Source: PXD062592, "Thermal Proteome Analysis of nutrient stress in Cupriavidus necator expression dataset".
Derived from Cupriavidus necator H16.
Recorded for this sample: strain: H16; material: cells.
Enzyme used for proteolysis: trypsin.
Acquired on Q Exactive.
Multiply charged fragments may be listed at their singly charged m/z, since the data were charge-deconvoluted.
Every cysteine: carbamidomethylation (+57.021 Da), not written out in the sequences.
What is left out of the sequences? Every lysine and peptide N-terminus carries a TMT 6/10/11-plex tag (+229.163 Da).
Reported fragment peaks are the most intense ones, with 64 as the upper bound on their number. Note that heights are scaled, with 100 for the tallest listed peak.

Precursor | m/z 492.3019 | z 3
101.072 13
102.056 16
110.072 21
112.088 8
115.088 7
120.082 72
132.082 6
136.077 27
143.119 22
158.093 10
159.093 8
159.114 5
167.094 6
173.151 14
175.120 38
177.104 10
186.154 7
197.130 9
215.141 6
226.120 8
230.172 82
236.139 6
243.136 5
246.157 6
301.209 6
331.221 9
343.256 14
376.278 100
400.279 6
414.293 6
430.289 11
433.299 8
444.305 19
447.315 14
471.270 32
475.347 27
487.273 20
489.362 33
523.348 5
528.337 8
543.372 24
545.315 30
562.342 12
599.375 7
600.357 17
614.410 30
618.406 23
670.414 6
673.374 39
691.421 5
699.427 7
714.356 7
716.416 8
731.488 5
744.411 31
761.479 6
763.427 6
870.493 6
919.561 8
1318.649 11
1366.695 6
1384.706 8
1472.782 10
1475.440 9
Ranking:
* TVDQALEIK, 99%
Modified residues: only the fixed ones
Chemical formula: C60[13C]8H117N13[15N]2O20
Calculated mass: 1473.8808 Da
Mass error: +2.1 ppm
Intensity explained: 38%
Backbone bonds with an ion: 8 of 8
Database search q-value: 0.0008
Precursor neutral mass: 1473.884 Da
Residues whose order the peaks leave open: none
Ions assigned:
101.072 13 imm(Q)
102.056 16 imm(E)
110.072 21 n/a
112.088 8 n/a
115.088 7 n/a
120.082 72 n/a
132.082 6 n/a
136.077 27 n/a
143.119 22 n/a
158.093 10 n/a
159.093 8 n/a
159.114 5 n/a
167.094 6 n/a
173.151 14 n/a
175.120 38 n/a
177.104 10 n/a
186.154 7 n/a
197.130 9 n/a
215.141 6 n/a
226.120 8 n/a
230.172 82 cleaved tag
236.139 6 n/a
243.136 5 n/a
246.157 6 n/a
301.209 6 n/a
331.221 9 b1
343.256 14 n/a
376.278 100 y1
400.279 6 n/a
414.293 6 n/a
430.289 11 b2
433.299 8 n/a
444.305 19 n/a
447.315 14 n/a
471.270 32 n/a
475.347 27 n/a
487.273 20 n/a
489.362 33 y2
523.348 5 n/a
528.337 8 n/a
543.372 24 n/a
545.315 30 b3
562.342 12 n/a
599.375 7 n/a
600.357 17 n/a
614.410 30 n/a
618.406 23 y3
670.414 6 n/a
673.374 39 b4
691.421 5 n/a
699.427 7 n/a
714.356 7 n/a
716.416 8 a5
731.488 5 y4
744.411 31 b5
761.479 6 n/a
763.427 6 n/a
870.493 6 n/a
919.561 8 n/a
1318.649 11 n/a
1366.695 6 n/a
1384.706 8 n/a
1472.782 10 n/a
1475.440 9 n/a